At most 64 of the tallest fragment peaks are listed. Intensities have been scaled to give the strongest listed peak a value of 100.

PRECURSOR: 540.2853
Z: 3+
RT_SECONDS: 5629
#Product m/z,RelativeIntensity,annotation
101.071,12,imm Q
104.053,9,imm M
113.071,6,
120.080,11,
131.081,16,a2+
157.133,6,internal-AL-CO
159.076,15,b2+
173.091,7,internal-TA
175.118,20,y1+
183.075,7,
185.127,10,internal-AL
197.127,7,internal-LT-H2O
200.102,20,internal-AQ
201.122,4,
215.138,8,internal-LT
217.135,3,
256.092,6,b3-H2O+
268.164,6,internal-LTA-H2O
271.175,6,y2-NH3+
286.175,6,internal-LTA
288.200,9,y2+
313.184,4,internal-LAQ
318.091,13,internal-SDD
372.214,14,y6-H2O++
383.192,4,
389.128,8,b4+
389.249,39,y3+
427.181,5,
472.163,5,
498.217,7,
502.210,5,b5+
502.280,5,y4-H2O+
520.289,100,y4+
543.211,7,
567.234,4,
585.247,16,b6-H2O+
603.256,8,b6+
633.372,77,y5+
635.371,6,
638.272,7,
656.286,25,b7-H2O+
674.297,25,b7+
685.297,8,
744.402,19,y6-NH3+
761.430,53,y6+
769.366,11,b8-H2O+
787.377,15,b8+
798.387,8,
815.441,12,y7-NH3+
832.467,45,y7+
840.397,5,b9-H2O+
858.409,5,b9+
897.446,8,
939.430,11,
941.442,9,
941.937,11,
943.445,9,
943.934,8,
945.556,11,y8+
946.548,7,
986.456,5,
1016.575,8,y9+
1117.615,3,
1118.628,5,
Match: ASDDLTALAQIMTIR [confident, 99%]
Modifications: none | Elemental formula: C68H119N19O24S | Mass error: -3.4 ppm | Share of listed intensity explained: 81% | From protein: Cell division cycle 7-related protein kinase (CDC7, O00311) | Location: 417-431 | Organism: Homo sapiens | Observed mass: 1617.834 Da

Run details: This one is from Homo sapiens. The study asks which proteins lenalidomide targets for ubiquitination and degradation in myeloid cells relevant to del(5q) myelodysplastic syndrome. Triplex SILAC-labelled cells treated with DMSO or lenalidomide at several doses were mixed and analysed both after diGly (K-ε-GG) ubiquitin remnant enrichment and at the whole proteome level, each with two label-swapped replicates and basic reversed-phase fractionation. The protein sample was treated with trypsin for digestion. These are HCD spectra.